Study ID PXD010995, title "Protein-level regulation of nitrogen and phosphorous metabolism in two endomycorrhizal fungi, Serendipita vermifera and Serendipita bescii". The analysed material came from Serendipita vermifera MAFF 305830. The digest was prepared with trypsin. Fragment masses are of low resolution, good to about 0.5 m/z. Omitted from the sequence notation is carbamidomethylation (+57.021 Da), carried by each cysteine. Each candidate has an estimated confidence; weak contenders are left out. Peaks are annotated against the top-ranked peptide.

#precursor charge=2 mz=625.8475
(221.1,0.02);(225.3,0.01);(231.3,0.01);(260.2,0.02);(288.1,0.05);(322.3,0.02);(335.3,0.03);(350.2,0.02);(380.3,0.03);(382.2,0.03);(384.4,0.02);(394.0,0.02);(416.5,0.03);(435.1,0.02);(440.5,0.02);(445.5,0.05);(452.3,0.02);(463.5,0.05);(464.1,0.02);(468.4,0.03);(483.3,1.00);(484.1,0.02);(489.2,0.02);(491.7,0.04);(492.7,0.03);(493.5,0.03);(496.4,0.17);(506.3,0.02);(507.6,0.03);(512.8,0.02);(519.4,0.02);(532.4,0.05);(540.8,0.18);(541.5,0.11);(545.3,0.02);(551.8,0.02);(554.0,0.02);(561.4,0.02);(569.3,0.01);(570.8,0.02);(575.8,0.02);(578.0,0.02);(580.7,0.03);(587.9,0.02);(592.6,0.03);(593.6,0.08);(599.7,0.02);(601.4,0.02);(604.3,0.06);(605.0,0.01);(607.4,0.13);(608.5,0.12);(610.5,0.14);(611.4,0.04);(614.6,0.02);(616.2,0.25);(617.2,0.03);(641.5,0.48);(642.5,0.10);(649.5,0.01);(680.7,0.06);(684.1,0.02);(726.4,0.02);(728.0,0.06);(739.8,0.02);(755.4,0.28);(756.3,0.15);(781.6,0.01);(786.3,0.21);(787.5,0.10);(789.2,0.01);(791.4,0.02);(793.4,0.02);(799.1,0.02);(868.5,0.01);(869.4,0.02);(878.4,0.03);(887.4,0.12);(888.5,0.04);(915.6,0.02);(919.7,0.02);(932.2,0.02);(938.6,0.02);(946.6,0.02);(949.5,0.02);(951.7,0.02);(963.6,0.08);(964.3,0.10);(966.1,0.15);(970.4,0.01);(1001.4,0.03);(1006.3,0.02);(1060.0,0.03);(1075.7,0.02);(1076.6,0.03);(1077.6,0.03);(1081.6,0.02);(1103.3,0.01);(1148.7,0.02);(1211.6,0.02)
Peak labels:
288.1 y2 +IR
416.5 y3 +Q
641.5 y5 +PQ
755.4 y6 +N
483.3 y8++ +PI
540.8 y9++ +D
496.4 b5
610.5 b6 +N
963.6 b9 +PQQ
1076.6 b10 +I
468.4 a5
611.4 b6 M+1
642.5 y5 M+1
756.3 y6 M+1
1077.6 b10 M+1
Putative peptide: GIDPINPQQIR
How sure: 0.99
PTMs: none
Formula: C54H91N17O17
Calculated mass: 1249.6779 Da
Precursor mass error: +2.0 ppm
Species: Serendipita vermifera
Measured neutral mass: 1249.680 Da
Specificity: one end was not made by the enzyme